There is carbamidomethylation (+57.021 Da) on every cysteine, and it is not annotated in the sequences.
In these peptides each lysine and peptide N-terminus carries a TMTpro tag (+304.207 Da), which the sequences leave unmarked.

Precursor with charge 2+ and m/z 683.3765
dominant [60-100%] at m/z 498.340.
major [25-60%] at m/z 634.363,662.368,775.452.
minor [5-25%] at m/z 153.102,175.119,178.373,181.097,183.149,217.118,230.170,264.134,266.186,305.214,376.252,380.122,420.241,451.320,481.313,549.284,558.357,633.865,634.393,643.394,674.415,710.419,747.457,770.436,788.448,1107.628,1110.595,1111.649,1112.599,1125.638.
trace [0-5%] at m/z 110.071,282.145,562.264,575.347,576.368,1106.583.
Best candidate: ALS[+79.9663]PDPLLR, near certain, 99%
Modified residues: phosphorylation on S3 | Calculated monoisotopic mass: 1364.7390 Da | Error: -0.4 ppm | Share of listed intensity explained: 35% | Bonds covered: 4 of 8 | Source protein: Pro-interleukin-16 (Il16, O54824) | Organism: Mus musculus
Interpreted peaks: 175.119 = y1+, 305.214 = cleaved tag, 376.252 = b1+, 481.313 = y4-NH3+, 498.340 = y4+, 558.357 = b3-H3PO4+, 634.393 = parent-H3PO4++, 710.419 = y6+, 770.436 = b5-H3PO4+

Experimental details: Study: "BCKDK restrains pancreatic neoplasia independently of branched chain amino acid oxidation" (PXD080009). The sample was obtained from Mus musculus. Sample conditions: material: pancreas tissue; extract: phosphopeptide enrichment (Fe-NTA). The protein sample was treated with trypsin for digestion. The measurements used Orbitrap Fusion Lumos as the mass spectrometer and HCD for fragmentation.